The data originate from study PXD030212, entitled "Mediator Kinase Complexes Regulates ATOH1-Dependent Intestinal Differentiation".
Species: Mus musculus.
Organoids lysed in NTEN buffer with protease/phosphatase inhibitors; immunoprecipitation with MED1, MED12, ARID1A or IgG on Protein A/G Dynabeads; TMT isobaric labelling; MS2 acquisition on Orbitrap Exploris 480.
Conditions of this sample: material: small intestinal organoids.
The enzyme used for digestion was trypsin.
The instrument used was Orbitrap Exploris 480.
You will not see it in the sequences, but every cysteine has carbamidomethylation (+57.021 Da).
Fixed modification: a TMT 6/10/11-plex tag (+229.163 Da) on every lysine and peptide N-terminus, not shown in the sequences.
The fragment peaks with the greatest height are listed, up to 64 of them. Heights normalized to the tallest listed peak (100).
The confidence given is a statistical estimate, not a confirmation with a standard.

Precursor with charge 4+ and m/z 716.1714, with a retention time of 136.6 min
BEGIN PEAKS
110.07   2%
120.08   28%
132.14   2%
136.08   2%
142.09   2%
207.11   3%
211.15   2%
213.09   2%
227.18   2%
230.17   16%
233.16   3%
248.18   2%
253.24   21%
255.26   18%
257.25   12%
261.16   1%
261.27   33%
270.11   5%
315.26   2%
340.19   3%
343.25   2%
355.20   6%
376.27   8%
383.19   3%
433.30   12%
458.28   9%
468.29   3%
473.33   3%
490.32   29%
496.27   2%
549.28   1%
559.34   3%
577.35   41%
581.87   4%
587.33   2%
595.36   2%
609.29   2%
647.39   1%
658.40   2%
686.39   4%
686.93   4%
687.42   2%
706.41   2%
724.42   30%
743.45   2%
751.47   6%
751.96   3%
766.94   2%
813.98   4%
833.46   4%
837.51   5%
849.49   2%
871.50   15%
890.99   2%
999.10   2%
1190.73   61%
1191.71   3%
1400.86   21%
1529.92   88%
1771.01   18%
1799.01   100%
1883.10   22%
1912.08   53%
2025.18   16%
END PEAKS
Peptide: LDVEFKPLEPN[+0.9840]GILLFSGGK
Chance of being right: 98%
Modifications: deamidation on N11; Monoisotopic mass: 2860.6559 Da; Bonds covered: 17 of 19; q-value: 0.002; Source protein: Basement membrane-specific heparan sulfate proteoglycan core protein (Hspg2, Q05793); Protein positions: 3270-3289; Taxon: Mus musculus; Precursor neutral mass: 2860.656 Da; Residues whose order the peaks leave open: V3-E4, P7-L8
Peak assignments: b12 = 1799.01; b9 = 1529.92; b6 = 1190.73; b13 = 1912.08; y4 = 577.35; y5 = 724.42; y3 = 490.32; immonium F = 120.08; b8 = 1400.86; a12 = 1771.01; tag ion = 230.17; b14 = 2025.18; b11++ = 871.50; y2 = 433.30; b2 = 458.28; y1 = 376.27; y6 = 837.51; PN[+0.9840]G internal = 270.11; b10++ = 813.98; b4 = 686.39; b5 = 833.46; PN[+0.9840]GI internal = 383.19; y4-H2O = 559.34; PLE internal = 340.19; LF-CO internal = 233.16; PN[+0.9840]GIL internal = 496.27; IL internal = 227.18; a1 = 315.26; y5-H2O = 706.41; PLEPN[+0.9840]G internal = 609.29; PN[+0.9840] internal = 213.09; PL internal = 211.15; b12-H2O++ = 890.99; b1 = 343.25; LF internal = 261.16